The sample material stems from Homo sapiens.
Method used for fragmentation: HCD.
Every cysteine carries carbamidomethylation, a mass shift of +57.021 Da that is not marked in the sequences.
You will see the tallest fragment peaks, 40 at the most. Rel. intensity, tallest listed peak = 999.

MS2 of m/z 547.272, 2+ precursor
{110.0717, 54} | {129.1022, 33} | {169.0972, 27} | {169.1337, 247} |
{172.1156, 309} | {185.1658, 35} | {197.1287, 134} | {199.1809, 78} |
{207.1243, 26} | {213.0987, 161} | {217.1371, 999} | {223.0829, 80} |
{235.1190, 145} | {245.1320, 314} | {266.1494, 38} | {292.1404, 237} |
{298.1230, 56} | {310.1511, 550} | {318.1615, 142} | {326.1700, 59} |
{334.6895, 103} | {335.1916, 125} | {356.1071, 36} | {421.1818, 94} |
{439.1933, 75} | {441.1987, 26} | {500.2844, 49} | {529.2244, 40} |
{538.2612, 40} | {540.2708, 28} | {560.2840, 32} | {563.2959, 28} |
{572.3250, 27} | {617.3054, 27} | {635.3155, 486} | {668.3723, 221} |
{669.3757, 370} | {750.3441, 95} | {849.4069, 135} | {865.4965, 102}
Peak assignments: {"213.0987": "y_2", "310.1511": "y_3", "439.1933": "y_4", "538.2612": "y_5", "635.3155": "y_6", "318.1615": "y_6++", "750.3441": "y_7", "849.4069": "y_8", "245.1320": "b_2", "292.1404": "y_3-H2O", "421.1818": "y_4-H2O", "617.3054": "y_6-H2O", "217.1371": "a_2", "169.1337": "int PV-CO", "197.1287": "int PV", "207.1243": "int PH-CO", "235.1190": "int PH", "326.1700": "int PVE", "441.1987": "int DPVE", "560.2840": "int PVEPH", "110.0717": "imm. H"}
Leading candidate: MIVDPVEPHG - very strong
Explained intensity: 70%
Bonds covered: 7 of 9
Taxon: Homo sapiens
Neutral mass: 1092.529 Da
Stretches of unproven order: M1-I2, H9-G10